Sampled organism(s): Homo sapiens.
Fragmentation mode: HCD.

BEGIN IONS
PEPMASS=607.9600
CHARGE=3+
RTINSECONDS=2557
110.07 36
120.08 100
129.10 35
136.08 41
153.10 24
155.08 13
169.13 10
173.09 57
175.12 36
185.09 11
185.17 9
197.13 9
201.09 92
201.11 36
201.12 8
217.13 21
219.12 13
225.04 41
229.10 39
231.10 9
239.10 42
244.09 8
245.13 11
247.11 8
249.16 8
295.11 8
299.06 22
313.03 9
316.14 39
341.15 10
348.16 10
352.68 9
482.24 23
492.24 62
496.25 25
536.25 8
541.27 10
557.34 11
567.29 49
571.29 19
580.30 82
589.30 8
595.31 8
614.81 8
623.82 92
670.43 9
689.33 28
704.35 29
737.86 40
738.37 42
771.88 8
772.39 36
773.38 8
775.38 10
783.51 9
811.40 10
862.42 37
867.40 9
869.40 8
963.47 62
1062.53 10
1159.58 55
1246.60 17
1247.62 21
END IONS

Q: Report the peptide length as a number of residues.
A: Number of residues: 17.

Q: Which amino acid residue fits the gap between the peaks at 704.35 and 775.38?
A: The distance between the peaks is 71.03, which fits the residue mass of alanine (A), 71.04.

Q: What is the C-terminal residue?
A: Arginine, written R.

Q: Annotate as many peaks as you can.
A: y1 (175.12), y4 (496.25), y5 (567.29), y6 (704.35), y6 2+ (352.68), y7 (775.38), y8 (862.42), y9 (963.47), y9 2+ (482.24), y10 (1062.53), y11 (1159.58), y11 2+ (580.30), y12 (1246.60), y12 2+ (623.82), y13 2+ (689.33), y14 2+ (737.86), y14 3+ (492.24), y15 2+ (811.40), y15 3+ (541.27), b2 (201.09), b3 (348.16), y11-H2O 2+ (571.29), y12-H2O 2+ (614.81), y16-NH3 2+ (867.40), a2 (173.09), internal PV-CO (169.13), internal SP (185.09), internal PV (197.13), internal PM-CO (201.11), internal VT (201.12), internal FP-CO (217.13), internal PM (229.10), internal FP (245.13), internal PMS (316.14), Imm-H (110.07), Imm-F (120.08), Imm-Y (136.08), y12 iso1 (1247.62)

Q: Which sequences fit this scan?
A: AEFPMSPVTSAHAGTYR - very strong